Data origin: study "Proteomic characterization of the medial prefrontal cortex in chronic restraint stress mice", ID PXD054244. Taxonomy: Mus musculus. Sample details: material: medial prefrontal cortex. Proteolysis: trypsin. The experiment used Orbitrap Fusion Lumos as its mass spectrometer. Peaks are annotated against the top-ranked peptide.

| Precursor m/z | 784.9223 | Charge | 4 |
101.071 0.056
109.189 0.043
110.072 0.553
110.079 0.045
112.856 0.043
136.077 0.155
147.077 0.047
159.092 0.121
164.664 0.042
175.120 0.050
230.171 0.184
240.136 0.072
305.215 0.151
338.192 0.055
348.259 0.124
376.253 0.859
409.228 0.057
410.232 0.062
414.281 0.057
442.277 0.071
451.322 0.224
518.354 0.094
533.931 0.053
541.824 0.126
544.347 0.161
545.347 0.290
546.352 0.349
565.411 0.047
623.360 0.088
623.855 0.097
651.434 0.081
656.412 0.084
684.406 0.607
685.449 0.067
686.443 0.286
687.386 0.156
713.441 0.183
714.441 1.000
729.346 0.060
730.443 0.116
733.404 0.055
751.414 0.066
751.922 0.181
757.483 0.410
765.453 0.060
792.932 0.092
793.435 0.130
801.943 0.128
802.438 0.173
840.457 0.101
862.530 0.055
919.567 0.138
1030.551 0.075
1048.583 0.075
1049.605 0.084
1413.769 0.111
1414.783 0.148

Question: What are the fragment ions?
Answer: {"imm Q": 101.071, "imm H": 110.072, "imm Y": 136.077, "imm W": 159.092, "whole tag": 305.215, "y1": 451.322, "b4(2+)": 541.824, "b5(2+)": 623.360, "y3": 651.434, "b6(2+)": 687.386, "b7(2+)": 751.414, "b8-18(2+)": 792.932, "b8-17(2+)": 793.435, "b8(2+)": 801.943, "b8(2+)+i": 802.438, "y5": 862.530, "y6": 919.567, "y7": 1048.583}

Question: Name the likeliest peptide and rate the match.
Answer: [TMTpro]-SK[TMTpro]EEYQQTWYHEGPNSLK[TMTpro] [very strong, 99%]